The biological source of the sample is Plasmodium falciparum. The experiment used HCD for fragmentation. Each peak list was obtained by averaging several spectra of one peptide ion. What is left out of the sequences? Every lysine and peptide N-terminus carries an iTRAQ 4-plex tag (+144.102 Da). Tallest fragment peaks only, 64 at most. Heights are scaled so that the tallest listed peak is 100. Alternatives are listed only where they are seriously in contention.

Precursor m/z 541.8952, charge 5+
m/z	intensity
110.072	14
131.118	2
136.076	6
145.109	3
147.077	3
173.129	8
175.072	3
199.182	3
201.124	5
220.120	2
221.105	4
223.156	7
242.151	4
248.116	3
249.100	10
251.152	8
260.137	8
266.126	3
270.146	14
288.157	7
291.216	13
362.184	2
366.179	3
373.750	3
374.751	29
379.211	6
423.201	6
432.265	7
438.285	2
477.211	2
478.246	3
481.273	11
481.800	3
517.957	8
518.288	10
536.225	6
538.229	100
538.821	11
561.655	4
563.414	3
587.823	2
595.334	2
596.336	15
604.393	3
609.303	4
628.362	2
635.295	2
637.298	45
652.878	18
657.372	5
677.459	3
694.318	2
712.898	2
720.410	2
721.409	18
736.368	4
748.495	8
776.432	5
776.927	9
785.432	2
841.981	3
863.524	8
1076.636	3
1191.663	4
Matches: {"DYDVVSSIIQHLDNVDANKK": "confident"}
Modified residues: only the fixed ones | Formula: C110[13C]9H193N30[15N]3O38 | Share of listed intensity explained: 86% | Backbone bonds with an ion: 18 of 19 | Species: Plasmodium falciparum | Order not shown by the fragments: S7-I8
Fragment matches: 291.216 [y1], 563.414 [y2], 677.459 [y3], 748.495 [y4], 374.751 [y4^2], 863.524 [y5], 432.265 [y5^2], 481.800 [y6^2], 1076.636 [y7], 538.821 [y7^2], 1191.663 [y8], 596.336 [y8^2], 652.878 [y9^2], 721.409 [y10^2], 481.273 [y10^3], 785.432 [y11^2], 841.981 [y12^2], 561.655 [y12^3], 628.362 [y14^3], 657.372 [y15^3], 260.137 [b1], 423.201 [b2], 538.229 [b3], 637.298 [b4], 736.368 [b5], 587.823 [y8-17^2], 712.898 [y10-17^2], 776.432 [y11-18^2], 776.927 [y11-17^2], 609.303 [a4], 147.077 [internal SS-28], 173.129 [internal SI-28], 175.072 [internal SS], 201.124 [internal SI], 223.156 [internal HL-28], 242.151 [internal IQ], 251.152 [internal HL], 266.126 [internal QH], 270.146 [internal SSI-18], 288.157 [internal SSI], 366.179 [internal HLD], 379.211 [internal IQH], 110.072 [imm. H], 136.076 [imm. Y], 145.109 [cleaved tag]